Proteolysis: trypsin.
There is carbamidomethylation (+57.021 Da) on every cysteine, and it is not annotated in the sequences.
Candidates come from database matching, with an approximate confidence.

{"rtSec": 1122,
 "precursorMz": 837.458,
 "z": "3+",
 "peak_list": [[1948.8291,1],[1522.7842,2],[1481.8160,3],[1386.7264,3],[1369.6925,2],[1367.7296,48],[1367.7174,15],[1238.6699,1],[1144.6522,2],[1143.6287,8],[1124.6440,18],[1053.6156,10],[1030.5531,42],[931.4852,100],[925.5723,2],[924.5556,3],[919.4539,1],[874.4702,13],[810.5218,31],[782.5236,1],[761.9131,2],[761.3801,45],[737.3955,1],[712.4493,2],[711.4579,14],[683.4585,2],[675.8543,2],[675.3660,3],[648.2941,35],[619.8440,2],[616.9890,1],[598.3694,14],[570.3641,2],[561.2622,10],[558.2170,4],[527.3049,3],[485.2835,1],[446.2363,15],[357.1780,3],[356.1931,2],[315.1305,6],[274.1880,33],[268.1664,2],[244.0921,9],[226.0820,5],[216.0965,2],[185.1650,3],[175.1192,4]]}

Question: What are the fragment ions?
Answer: y1 (175.1192); y2 (274.1880); y4 (446.2363); y5 (561.2622); y6 (648.2941); y7 (761.3801); y8 (874.4702); y9 (931.4852); y10 (1030.5531); y11 (1143.6287); y13 (1386.7264); b5 (485.2835); b6 (598.3694); b7 (711.4579); b8 (810.5218); b9 (924.5556); b10 (1053.6156); b10++ (527.3049); b11 (1124.6440); b12++ (619.8440); b13 (1367.7296); y13-NH3 (1369.6925); b13-H2O++ (675.3660); b13-NH3++ (675.8543); a7 (683.4585); a8 (782.5236); int. GSA (216.0965); int. NE-H2O (226.0820); int. NE (244.0921); int. NEA (315.1305); int. NEL (357.1780)

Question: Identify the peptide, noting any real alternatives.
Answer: RLGSAILVNEANELVGILSDGDVR [0.99]

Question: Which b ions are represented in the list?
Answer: b5, b6, b7, b8, b9, b10, b11, b12 and b13.

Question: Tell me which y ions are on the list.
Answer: y1, y2, y4, y5, y6, y7, y8, y9, y10, y11 and y13.

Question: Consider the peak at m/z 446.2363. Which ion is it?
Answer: Assignment for m/z 446.2363: y4, i.e. the last 4 residues (GDVR), charge 1+.